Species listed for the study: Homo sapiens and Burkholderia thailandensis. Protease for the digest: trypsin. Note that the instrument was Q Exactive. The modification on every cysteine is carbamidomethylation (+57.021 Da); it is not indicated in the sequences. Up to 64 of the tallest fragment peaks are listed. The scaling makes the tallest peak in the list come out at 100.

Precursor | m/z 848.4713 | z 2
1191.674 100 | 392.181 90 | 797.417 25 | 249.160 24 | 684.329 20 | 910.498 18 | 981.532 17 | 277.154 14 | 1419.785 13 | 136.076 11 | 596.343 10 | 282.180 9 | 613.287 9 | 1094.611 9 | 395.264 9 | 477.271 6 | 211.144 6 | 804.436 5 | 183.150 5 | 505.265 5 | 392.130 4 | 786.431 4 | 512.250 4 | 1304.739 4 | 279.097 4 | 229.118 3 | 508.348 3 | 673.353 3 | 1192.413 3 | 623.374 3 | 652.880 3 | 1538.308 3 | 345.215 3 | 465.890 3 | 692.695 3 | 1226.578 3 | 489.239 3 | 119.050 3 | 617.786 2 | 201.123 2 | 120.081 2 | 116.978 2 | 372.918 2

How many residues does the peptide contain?
Number of residues: 15.

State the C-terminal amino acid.
Arginine (R)

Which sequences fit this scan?
IYDLPLAILATSSYR [0.99]

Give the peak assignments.
1191.674 y11; 392.181 b3; 797.417 y7; 249.160 a2; 684.329 y6; 910.498 y8; 981.532 y9; 277.154 b2; 1419.785 y13; 136.076 imm Y; 596.343 y11++; 282.180 int. PLA; 613.287 y5; 1094.611 y10; 395.264 int. LPLA; 477.271 a4; 211.144 int. LP; 183.150 int. LP-CO; 505.265 b4; 786.431 b7; 512.250 y4; 1304.739 y12; 279.097 int. YD; 229.118 int. DL; 508.348 int. PLAIL; 652.880 y12++; 201.123 int. DL-CO